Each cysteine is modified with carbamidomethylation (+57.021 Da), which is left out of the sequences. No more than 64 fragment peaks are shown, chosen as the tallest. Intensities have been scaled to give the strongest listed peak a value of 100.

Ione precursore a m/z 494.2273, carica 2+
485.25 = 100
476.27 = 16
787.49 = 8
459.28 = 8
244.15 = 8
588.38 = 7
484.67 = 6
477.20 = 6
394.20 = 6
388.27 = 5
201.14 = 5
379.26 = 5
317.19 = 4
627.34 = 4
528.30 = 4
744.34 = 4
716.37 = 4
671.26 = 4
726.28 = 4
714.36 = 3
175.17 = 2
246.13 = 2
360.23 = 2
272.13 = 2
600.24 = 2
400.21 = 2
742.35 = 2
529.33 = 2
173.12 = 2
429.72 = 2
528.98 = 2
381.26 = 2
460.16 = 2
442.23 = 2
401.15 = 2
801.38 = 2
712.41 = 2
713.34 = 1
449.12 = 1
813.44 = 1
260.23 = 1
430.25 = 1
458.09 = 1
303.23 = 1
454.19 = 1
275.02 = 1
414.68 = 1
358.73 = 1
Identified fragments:
| m/z | ion |
|---|---|
| 244.15 | y2 |
| 246.13 | a3 |
| 485.25 | prec-18^2 |
| 528.30 | y4 |
| 714.36 | y6 |
| 716.37 | a7 |
| 726.28 | b7-18 |
| 744.34 | b7 |
Suggested sequence: EGSGEFHPK - confident
Formula: C43H62N12O15
Protein match: peptidylprolyl isomerase (AB1Y20_022100, A0AB34JHT7)
Taxon: Prymnesium parvum
Neutral mass: 986.440 Da
Order taken from the database: E1-S3, G4-E5, F6-H7, P8-K9

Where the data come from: Sample from Prymnesium parvum. Digestion enzyme: trypsin. These are CID spectra acquired on Orbitrap Fusion. MS2 resolution: low (0.5 m/z tolerance).